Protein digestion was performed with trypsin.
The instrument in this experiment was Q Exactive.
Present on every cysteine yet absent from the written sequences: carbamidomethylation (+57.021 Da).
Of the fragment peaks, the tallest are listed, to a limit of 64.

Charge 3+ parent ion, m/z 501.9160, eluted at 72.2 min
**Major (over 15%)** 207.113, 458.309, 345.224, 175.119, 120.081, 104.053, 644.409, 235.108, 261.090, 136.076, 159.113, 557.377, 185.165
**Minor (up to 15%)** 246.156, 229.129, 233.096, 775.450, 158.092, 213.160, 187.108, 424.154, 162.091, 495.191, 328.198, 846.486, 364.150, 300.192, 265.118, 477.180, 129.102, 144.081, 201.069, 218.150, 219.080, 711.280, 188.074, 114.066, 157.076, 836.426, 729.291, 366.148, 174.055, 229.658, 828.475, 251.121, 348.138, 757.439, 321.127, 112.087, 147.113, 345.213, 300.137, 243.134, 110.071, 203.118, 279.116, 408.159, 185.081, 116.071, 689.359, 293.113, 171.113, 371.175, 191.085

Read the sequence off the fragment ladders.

Since the precursor at m/z 501.9160 has charge 3+, its neutral mass is 1502.726 Da.

y series, read from the C-terminus, starting from water plus a proton (19.018):
y1 175.119: +156.101 = R
y2 246.156: +71.037 = A
y3 345.224: +99.068 = V
y4 458.309: +113.085 = L/I
y5 557.377: +99.068 = V
y6 644.409: +87.032 = S
y7 775.450: +131.041 = M
y8 846.486: +71.036 = A
Last y ion to whole peptide (MH+): 657.25 = an unassigned stretch

Beginning at a proton (1.007), read the b ions from the N-terminus:
b2 235.108: +234.101 = a gap that may be A + Y, or F + S, or H + P (this step gives no order)
b3 366.148: +131.040 = M
b4 495.191: +129.043 = E
b6 729.291: +234.100 = a gap that may be A + Y, or F + S, or H + P (this step gives no order)

From b 495.191, y 846.486 and the neutral mass: 163.06 = Y

The steps fix {234.101}MEYAMSVLVAR, where a mass stands for residues that they leave open. Leu and Ile weigh the same, so both are written L.

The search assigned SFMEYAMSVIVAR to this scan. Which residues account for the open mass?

Gap 234.101 -> SF (234.100)
Its calculated mass is 1502.726 Da, and the precursor gives 1502.726.

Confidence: firm
Ion assignments: 175.119 = y1 +R | 246.156 = y2 +A | 345.224 = y3 +V | 458.309 = y4 +I | 229.658 = y4^2 | 557.377 = y5 +V | 644.409 = y6 +S | 775.450 = y7 +M | 846.486 = y8 +A | 235.108 = b2 +SF | 366.148 = b3 +M | 495.191 = b4 +E | 729.291 = b6 +YA | 158.092 = y1-NH3 | 229.129 = y2-NH3 | 328.198 = y3-NH3 | 757.439 = y7-H2O | 828.475 = y8-H2O | 348.138 = b3-H2O | 477.180 = b4-H2O | 711.280 = b6-H2O | 207.113 = a2 | 159.113 = int. SV-CO | 171.113 = int. VA | 185.165 = int. VI-CO | 187.108 = int. SV | 191.085 = int. MS-CO | 201.069 = int. MS-H2O | 213.160 = int. VI | 219.080 = int. MS | 233.096 = int. ME-CO | 251.121 = int. FM-CO | 261.090 = int. ME | 265.118 = int. EY-CO | 279.116 = int. FM | 293.113 = int. EY | 300.192 = int. SVI | 364.150 = int. EYA | 408.159 = int. FME | 424.154 = int. MEY | 104.053 = M immonium | 112.087 = R-NH3 immonium | 120.081 = F immonium | 136.076 = Y immonium